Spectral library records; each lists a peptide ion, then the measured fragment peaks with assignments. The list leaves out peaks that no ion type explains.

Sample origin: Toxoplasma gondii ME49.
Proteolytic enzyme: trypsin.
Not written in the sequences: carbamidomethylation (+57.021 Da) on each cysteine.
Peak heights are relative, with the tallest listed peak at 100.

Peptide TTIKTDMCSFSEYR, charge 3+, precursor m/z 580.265
175.1080: 47 [a2]; 203.1014: 37 [b2];
338.1820: 34 [y2]; 387.1960: 9 [b7-H2O++];
476.2175: 9 [b8++]; 554.2570: 100 [y4];
660.3570: 25 [b6]; 701.3262: 69 [y5];
712.2983: 26 [y11++]; 768.8392: 40 [y12++];
788.3589: 100 [y6]; 791.3978: 28 [b7];
948.3895: 24 [y7]; 1020.4480: 9 [b9-H2O];
1038.4611: 9 [b9]; 1295.5031: 14 [y10]
Estimated confidence: secure, 99%

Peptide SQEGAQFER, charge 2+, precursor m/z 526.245
175.1190: 11 [y1]; 188.1030: 2 [a2];
199.0710: 9 [b2-NH3]; 216.0980: 43 [b2];
304.1620: 8 [y2]; 327.1310: 2 [b3-H2O];
328.1130: 4 [b3-NH3]; 345.1410: 7 [b3];
451.2300: 12 [y3]; 473.7220: 5 [y8-H2O++];
562.2630: 2 [y4-NH3]; 579.2890: 11 [y4];
650.3250: 9 [y5]; 690.3170: 3 [y6-NH3];
707.3470: 48 [y6]; 818.3800: 5 [y7-H2O];
836.3900: 100 [y7]; 947.4210: 16 [y8-NH3]
Estimated confidence: secure, 99%

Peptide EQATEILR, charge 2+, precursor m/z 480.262
175.1179: 25 [y1]; 213.0852: 3 [internal TE-H2O];
215.1388: 25 [internal EI-CO]; 225.1220: 5 [internal EI-H2O];
231.0999: 4 [internal TE]; 240.0991: 55 [b2-H2O];
241.0846: 5 [b2-NH3]; 243.1340: 7 [internal EI];
258.1103: 12 [b2]; 288.2030: 19 [y2];
311.1371: 18 [b3-H2O]; 329.1460: 3 [b3];
342.7050: 7 [y6-H2O++]; 406.7311: 8 [y7-H2O++];
412.1863: 10 [b4-H2O]; 512.3177: 6 [y4-H2O];
530.3298: 44 [y4]; 631.3780: 56 [y5];
654.3100: 3 [b6-H2O]; 684.4050: 11 [y6-H2O];
702.4150: 100 [y6]; 813.4470: 7 [y7-NH3]
Estimated confidence: secure, 99%

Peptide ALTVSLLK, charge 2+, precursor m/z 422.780
147.1130: 9 [y1]; 157.1330: 64 [a2];
173.1280: 3 [internal TV-CO]; 185.1280: 24 [b2];
187.1440: 2 [internal LT-CO]; 199.1800: 14 [internal LL-CO];
201.1230: 5 [internal TV]; 215.1390: 3 [internal LT];
227.1750: 8 [internal LL]; 260.1970: 8 [y2];
268.1650: 2 [b3-H2O]; 286.1750: 3 [b3];
288.1560: 2 [internal TVS]; 300.1900: 2 [internal VSL];
321.7120: 4 [y6-H2O++]; 330.7180: 2 [y6++];
367.2310: 2 [b4-H2O]; 373.2800: 3 [y3];
378.2540: 12 [y7-H2O++]; 387.2600: 2 [y7++];
401.2390: 3 [internal LTVS]; 413.7730: 25 [precursor-H2O++];
460.3120: 21 [y4]; 559.3810: 14 [y5];
567.3500: 4 [b6-H2O]; 642.4180: 2 [y6-H2O];
660.4290: 100 [y6]; 680.4330: 3 [b7-H2O];
755.5060: 1 [y7-H2O]; 773.5120: 3 [y7]
Estimated confidence: secure, 99%

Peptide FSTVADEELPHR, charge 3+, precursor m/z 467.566
171.1130: 11 [internal VA]; 173.1280: 39 [internal TV-CO];
175.1190: 27 [y1]; 183.1130: 11 [internal TV-H2O];
189.0870: 14 [internal ST]; 201.1240: 22 [internal TV];
205.1180: 16 [y3++]; 207.1130: 47 [a2];
217.0970: 9 [b2-H2O]; 235.1080: 26 [b2];
288.1550: 9 [internal STV]; 312.1780: 27 [y2];
318.1450: 15 [b3-H2O]; 374.1190: 9 [internal DEE];
381.6980: 10 [y6-H2O++]; 409.2300: 100 [y3];
445.1560: 8 [internal ADEE]; 448.2160: 9 [y7++];
483.7360: 48 [y8++]; 522.3140: 14 [y4];
533.2690: 30 [y9++]; 574.7890: 8 [y10-H2O++];
583.7930: 21 [y10++]; 627.3110: 13 [y11++];
633.3460: 9 [y5-H2O]; 651.3580: 12 [y5];
780.4000: 25 [y6]; 895.4270: 40 [y7];
966.4650: 58 [y8]
Estimated confidence: secure, 99%

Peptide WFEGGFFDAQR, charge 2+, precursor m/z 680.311
159.0920: 32 [immonium W]; 306.1600: 53 [a2];
334.1550: 19 [b2]; 374.2115: 18 [y3];
489.2394: 9 [y4]; 636.3030: 20 [y5];
671.3021: 7 [precursor-H2O++]; 671.7937: 18 [precursor-NH3++];
783.3770: 13 [y6]; 897.4206: 63 [y8];
1008.4505: 11 [y9-H2O]; 1026.4640: 100 [y9];
1173.5330: 36 [y10]
Estimated confidence: secure, 99%